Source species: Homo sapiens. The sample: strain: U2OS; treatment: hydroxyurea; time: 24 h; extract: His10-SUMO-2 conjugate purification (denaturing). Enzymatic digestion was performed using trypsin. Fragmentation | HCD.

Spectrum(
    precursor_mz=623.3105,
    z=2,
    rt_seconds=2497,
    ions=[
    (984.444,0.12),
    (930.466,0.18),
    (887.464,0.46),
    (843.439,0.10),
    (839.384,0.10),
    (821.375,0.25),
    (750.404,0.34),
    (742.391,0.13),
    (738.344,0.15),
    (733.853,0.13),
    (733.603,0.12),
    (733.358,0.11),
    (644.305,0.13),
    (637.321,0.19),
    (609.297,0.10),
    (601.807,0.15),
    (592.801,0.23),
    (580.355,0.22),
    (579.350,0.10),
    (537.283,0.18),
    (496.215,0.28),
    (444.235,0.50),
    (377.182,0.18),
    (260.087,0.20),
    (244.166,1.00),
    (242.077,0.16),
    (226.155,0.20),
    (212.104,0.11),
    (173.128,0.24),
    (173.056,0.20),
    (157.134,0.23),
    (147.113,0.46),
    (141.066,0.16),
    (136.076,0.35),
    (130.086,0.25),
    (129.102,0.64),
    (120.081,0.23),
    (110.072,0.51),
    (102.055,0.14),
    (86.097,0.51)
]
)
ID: [Carbamyl]-ESVHLETYPK
Confidence: very strong, 99%
Alternatives: none
Modified residues: carbamylation on the N-terminus; Molecular formula: C55H84N14O19; Theoretical neutral mass: 1244.6037 Da; Mass error: +2.2 ppm; Bond coverage: 9 of 9; Protein match: Paired amphipathic helix protein Sin3a (SIN3A, Q96ST3); Organism: Homo sapiens; Residues whose order the peaks leave open: none
Fragment annotation: 147.113 y1 +K, 244.166 y2 +P, 637.321 y5 +ETY, 750.404 y6 +L, 887.464 y7 +H, 444.235 y7^2, 537.283 y9^2 +SV, 173.056 b1 +[Carbamyl]-E, 260.087 b2 +S, 496.215 b4 +VH, 609.297 b5 +L, 738.344 b6 +E, 839.384 b7 +T, 129.102 y1-H2O, 130.086 y1-NH3, 226.155 y2-H2O, 242.077 b2-H2O, 821.375 b7-H2O, 984.444 b8-H2O, 86.097 imm L/I, 102.055 imm E, 110.072 imm H, 136.076 imm Y